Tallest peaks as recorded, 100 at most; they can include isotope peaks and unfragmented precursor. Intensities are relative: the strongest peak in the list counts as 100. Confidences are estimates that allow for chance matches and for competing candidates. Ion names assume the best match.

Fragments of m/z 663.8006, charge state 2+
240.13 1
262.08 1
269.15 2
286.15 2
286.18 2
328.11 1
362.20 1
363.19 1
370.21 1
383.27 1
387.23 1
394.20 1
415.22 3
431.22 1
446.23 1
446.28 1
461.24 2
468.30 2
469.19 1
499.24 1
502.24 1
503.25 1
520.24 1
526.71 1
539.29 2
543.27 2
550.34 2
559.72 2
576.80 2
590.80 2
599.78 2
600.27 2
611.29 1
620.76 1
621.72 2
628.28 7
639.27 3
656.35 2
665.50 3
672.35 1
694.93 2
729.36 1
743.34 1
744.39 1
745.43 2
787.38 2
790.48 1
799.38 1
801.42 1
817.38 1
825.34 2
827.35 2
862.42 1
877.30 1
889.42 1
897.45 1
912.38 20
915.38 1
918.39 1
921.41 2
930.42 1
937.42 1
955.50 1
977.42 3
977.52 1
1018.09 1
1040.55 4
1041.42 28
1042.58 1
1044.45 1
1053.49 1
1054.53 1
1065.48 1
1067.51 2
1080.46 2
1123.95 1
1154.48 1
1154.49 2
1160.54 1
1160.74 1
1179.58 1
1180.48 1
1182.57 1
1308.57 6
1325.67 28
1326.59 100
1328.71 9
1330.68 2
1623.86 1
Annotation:
363.19	y3
639.27	y5
825.34	y6
912.38	y7
1041.42	y8
628.28	y9²⁺
286.18	b2
415.22	b3
502.24	b4
817.38	b6
1180.48	b9
446.23	y4-CH4SO
977.42	y8-CH4SO
269.15	b2-NH3
799.38	b6-H2O
387.23	a3
1326.59	prec
Assignment: AK[hydroxyisobutyryl]ESWEM[Oxidation]DTK - 0.90
Modified residues: hydroxyisobutyrylation on K2 and oxidation on M7 | Chemical formula: C56H87N13O22S | Monoisotopic mass: 1325.5809 Da | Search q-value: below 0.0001 | Protein's organism: Mus musculus | Precursor neutral mass: 1325.587 Da

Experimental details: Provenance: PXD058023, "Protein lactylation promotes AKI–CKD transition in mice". Sample species: Mus musculus. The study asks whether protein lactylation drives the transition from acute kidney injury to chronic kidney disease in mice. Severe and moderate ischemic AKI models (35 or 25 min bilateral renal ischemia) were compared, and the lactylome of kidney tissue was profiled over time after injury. Conditions of this sample: material: kidney. The enzyme used for digestion was trypsin. What were the spectra measured on? timsTOF Pro. Peaks come from MaxQuant's processed lists, in which most multiply charged fragments are given as 1+.